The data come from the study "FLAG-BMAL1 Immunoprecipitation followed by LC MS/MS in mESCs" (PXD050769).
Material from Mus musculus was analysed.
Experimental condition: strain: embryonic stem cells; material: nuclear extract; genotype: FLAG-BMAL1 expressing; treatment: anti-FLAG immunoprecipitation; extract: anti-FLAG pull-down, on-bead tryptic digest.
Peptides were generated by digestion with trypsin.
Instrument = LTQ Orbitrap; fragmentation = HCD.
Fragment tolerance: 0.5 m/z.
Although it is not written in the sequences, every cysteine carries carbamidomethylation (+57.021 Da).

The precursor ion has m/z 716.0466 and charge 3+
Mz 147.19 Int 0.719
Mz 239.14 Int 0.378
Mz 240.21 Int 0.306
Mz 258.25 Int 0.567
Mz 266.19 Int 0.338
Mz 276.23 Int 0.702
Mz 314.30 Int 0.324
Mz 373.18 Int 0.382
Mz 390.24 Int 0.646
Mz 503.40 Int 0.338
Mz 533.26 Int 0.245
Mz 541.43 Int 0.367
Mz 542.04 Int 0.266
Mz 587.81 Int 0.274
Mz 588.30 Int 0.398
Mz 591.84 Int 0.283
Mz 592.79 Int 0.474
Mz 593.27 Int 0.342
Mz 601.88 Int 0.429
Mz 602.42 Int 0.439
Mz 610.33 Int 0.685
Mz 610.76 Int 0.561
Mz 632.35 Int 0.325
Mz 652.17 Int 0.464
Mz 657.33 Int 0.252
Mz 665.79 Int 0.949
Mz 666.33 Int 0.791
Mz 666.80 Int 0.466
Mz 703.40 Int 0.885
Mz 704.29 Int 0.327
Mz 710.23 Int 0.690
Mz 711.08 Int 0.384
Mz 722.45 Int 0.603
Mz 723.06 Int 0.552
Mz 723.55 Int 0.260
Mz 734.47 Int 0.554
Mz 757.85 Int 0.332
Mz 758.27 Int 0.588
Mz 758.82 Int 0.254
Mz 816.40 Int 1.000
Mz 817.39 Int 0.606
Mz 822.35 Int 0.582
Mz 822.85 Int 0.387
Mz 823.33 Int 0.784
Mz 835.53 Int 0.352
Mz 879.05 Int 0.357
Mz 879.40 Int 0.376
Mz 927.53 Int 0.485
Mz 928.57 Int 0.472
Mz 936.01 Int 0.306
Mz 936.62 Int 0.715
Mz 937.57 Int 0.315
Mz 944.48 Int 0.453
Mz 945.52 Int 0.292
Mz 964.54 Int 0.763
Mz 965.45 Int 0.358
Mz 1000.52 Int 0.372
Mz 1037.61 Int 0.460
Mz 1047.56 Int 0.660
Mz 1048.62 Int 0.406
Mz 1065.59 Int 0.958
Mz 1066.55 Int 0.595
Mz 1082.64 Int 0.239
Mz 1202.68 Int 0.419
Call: PGQRPVVTETHQLAELNEK (0.99)
Modified residues: none
Elemental formula: C92H152N28O31
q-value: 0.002
Organism: Mus musculus
Residues whose order the peaks leave open: P1-V7
Peak labels: 147.19: y1 | 276.23: y2 | 390.24: y3 | 503.40: y4 | 533.26: b10²⁺ | 541.43: y9²⁺ | 591.84: y10²⁺ | 601.88: b11²⁺ | 632.35: y5 | 657.33: b12-NH3²⁺ or b12-H2O²⁺ | 665.79: b12²⁺ | 703.40: y6 | 704.29: y6 iso1 | 710.23: precursor-H2O³⁺ | 722.45: b13²⁺ | 734.47: b7 | 758.27: b14²⁺ | 816.40: y7 | 817.39: y7 iso1 | 822.35: b15²⁺ | 835.53: b8 | 879.05: b16²⁺ | 936.01: b17²⁺ | 944.48: y8 | 945.52: y8 iso1 | 964.54: b9 | 965.45: b9 iso1 | 1000.52: b18²⁺ | 1065.59: b10 | 1066.55: b10 iso1 | 1202.68: b11